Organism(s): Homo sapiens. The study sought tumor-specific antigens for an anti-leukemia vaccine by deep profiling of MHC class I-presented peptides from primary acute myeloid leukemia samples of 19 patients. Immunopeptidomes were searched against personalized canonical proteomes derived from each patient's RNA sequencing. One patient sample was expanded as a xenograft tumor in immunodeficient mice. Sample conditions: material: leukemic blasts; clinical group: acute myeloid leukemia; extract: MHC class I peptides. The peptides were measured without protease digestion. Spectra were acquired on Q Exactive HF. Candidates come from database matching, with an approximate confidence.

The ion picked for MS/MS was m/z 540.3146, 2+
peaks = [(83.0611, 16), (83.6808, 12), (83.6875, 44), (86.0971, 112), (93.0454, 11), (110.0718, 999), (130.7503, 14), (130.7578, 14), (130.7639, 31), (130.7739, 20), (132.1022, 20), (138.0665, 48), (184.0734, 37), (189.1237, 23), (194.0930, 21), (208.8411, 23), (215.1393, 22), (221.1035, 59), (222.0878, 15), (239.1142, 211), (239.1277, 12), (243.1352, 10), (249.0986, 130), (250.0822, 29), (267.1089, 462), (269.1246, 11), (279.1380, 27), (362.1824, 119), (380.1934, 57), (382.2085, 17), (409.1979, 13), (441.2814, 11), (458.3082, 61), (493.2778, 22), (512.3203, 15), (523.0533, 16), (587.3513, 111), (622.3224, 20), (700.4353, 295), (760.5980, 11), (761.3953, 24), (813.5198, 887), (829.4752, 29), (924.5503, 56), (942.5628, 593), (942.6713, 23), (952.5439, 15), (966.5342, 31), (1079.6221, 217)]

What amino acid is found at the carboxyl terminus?
Leucine or isoleucine, i.e. L/I.

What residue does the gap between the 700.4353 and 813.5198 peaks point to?
Between the peaks lies a gap of 113.0845, matching leucine or isoleucine (L/I), for which the residue mass is 113.0841.

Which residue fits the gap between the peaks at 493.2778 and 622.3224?
A gap of 129.0446 fits glutamate (E), residue mass 129.0426.

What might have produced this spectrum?
HELLERIGL 99%

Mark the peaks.
- Imm-L/I, 86.0971
- Imm-H, 110.0718
- y1, 132.1022
- y2, 189.1237
- int EL-28, 215.1393
- a2, 239.1142
- int EL, 243.1352
- b2-18, 249.0986
- b2, 267.1089
- b3-18, 362.1824
- b3, 380.1934
- y4-17, 441.2814
- y4, 458.3082
- b4, 493.2778
- int LLER, 512.3203
- y5, 587.3513
- b5, 622.3224
- y6, 700.4353
- b6-17, 761.3953
- y7, 813.5198
- y8-18, 924.5503
- y8, 942.5628
- prec, 1079.6221